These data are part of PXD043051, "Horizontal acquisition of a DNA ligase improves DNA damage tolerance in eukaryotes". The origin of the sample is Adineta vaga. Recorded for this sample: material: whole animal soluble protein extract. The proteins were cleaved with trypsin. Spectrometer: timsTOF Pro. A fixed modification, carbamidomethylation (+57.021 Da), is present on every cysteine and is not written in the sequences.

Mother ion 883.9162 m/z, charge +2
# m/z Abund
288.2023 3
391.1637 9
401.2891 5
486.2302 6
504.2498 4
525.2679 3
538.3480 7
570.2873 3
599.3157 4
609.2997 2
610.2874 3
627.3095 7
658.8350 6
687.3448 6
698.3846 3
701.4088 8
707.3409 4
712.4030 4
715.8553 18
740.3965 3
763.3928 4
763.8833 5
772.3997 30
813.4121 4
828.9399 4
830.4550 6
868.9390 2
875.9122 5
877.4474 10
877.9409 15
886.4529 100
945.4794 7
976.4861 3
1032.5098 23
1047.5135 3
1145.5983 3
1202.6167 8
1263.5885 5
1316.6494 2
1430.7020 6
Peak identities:
- y4, 486.2302
- y5 +L, 599.3157
- y6 +V, 698.3846
- y7 +D, 813.4121
- y9 +AY, 1047.5135
- y11 +SE, 1263.5885
- b3 +FNE, 391.1637
- b4 +L, 504.2498
Best hit: FNELSEAYDVLSDHK
ID confidence: probable
Alternative assignments: nothing close
Modifications: none | Elemental formula: C78H115N19O28 | Error: +1.1 ppm | Intensity explained: 11% | Bonds covered: 7 of 14 | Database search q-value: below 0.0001 | Observed mass: 1765.818 Da | Stretches of unproven order: F1-E3, S5-E6, A7-Y8, S12-K15